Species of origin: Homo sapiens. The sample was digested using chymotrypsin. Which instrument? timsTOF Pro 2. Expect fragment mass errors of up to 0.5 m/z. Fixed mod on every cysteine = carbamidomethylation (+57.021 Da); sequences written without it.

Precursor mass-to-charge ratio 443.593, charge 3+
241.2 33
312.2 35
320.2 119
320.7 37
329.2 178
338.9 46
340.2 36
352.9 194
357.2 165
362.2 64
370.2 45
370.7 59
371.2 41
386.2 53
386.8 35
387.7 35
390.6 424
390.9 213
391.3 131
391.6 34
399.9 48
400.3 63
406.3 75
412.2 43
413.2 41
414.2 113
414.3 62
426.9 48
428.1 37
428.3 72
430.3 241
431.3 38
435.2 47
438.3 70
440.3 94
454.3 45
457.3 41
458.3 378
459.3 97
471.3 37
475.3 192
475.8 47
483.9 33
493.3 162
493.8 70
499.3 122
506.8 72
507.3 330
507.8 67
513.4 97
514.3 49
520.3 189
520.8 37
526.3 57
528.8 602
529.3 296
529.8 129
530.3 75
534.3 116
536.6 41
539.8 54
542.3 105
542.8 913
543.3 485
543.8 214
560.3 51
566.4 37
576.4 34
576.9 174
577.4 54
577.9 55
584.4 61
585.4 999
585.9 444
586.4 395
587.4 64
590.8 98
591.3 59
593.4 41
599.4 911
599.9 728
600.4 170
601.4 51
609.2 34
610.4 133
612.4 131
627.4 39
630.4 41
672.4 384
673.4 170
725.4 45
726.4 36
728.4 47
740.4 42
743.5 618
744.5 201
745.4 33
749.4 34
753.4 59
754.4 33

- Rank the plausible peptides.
  REATKAAREALL
Posterior probability: 0.99

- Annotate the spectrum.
  * 672.4 = y6
* 743.5 = y7
* 357.2 = b3
* 458.3 = b4
* 728.4 = b7
* 507.3 = b9++
* 542.8 = b10++
* 599.4 = b11++
* 440.3 = b4-H2O
* 320.2 = b6-H2O++
* 430.3 = a4
* 329.2 = a3 or b6++
* 459.3 = b4 isotope
* 673.4 = y6 isotope
* 744.5 = y7 isotope

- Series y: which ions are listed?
  y6 and y7.